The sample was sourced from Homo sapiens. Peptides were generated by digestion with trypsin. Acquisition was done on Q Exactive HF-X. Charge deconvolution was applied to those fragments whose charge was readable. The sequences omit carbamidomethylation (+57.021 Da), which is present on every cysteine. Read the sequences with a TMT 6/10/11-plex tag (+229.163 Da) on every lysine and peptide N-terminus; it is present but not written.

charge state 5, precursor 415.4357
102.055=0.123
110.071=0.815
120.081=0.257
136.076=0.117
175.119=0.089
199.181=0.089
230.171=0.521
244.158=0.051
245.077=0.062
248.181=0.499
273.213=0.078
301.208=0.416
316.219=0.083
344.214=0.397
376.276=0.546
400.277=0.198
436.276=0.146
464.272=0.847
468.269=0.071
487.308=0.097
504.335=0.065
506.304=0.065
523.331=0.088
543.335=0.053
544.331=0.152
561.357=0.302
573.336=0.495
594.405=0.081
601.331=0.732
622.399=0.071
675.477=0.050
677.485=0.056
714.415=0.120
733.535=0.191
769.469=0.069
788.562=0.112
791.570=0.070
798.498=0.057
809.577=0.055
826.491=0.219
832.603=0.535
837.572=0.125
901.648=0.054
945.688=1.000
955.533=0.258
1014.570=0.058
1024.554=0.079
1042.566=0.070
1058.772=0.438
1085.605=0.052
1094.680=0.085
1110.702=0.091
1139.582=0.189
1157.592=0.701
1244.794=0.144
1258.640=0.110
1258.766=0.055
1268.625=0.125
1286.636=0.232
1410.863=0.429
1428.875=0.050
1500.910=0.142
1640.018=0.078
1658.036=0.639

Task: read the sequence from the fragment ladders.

The precursor m/z of 415.4357 at charge 5+ translates to a neutral mass of 2072.142 Da.

The y series is read from the C-terminus and starts from water plus a proton (19.018):
y1 376.276: +357.258 = K(+229.16)
y2 504.335: +128.059 = Q
y3 561.357: +57.022 = G
Last y -> MH+ (whole peptide): 1511.79 = an open gap

For the b series, read from the N-terminus and start from a proton (1.007):
b2 523.331: +522.324 = a gap consistent with H + R, after taking off the terminal +229.16
b3 622.399: +99.068 = V
b4 769.469: +147.070 = F
b5 826.491: +57.022 = G
b6 955.533: +129.042 = E
b7 1042.566: +87.033 = S
b8 1157.592: +115.026 = D
b9 1286.636: +129.044 = E

From b 1286.636, y 561.357 and the neutral mass: 226.16 = a mass that would fit L/I + L/I

So far the sequence reads (522.324 Da)VFGESDE(226.16 Da)GQK, with masses in place of the unread parts.

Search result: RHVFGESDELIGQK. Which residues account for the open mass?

522.324 Da is (tmt)-RH, whose residues add up to 522.323.
226.16 Da is LI, whose residues add up to 226.168.
Its calculated mass is 2072.142 Da, and the precursor gives 2072.142.

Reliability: secure, 99%
Peak assignments: imm. E (102.06); imm. H (110.07); imm. F (120.08); intact tag (230.17); y2-NH3^2 (244.16); y1 (376.28); y2-NH3 (487.31); y2 (504.34); b2-NH3 (506.30); b2 (523.33); y3-NH3 (544.33); y3 (561.36); a3 (594.41); b3 (622.40); b4 (769.47); a5 (798.50); b5 (826.49); b6 (955.53); y7-NH3 (1014.57); b7-H2O (1024.55); b7 (1042.57); b8-H2O (1139.58); b8 (1157.59); a9 (1258.64); b9-H2O (1268.63); b9 (1286.64)